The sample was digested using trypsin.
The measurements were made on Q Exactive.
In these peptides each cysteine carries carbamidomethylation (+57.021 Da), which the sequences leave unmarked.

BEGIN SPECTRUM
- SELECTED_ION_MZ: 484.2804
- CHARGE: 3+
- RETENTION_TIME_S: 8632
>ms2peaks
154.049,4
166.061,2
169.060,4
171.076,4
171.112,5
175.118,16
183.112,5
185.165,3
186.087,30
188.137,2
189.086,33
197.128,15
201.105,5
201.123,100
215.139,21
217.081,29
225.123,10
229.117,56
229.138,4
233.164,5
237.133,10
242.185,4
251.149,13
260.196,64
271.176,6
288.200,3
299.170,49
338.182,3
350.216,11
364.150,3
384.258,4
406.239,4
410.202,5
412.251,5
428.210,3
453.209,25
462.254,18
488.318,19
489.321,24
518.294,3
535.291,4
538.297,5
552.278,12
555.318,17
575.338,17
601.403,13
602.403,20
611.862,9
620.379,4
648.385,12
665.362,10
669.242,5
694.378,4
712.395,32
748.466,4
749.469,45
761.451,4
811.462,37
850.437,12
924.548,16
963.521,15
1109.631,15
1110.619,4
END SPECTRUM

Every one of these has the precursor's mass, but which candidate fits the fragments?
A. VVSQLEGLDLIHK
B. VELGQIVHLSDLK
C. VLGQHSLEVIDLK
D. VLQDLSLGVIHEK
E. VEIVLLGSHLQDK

Pick B, VELGQIVHLSDLK. b and y ions matched: 0 for A, 11 for B, 4 for C, 1 for D and 4 for E.

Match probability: 99%
Annotation: 171.112: LG internal, 186.087: GQ internal, 201.123: a2, 229.117: b2, 237.133: VH internal, 242.185: y2-H2O, 251.149: HL internal, 260.196: y2, 299.170: LGQ internal, 338.182: HLS internal, 350.216: IVH internal, 406.239: y7 2+, 412.251: LGQI internal, 428.210: ELGQ internal, 453.209: HLSD internal, 462.254: y4, 518.294: y9-NH3 2+, 555.318: y10 2+, 575.338: y5, 611.862: y11 2+, 712.395: y6, 811.462: y7, 924.548: y8, 1109.631: y10
Apparently also in the isolation window: SEFLSLIR [z=2] - 175.118: y1, 217.081: b2, 288.200: y2, 364.150: b3, 488.318: y4, 601.403: y5, 748.466: y6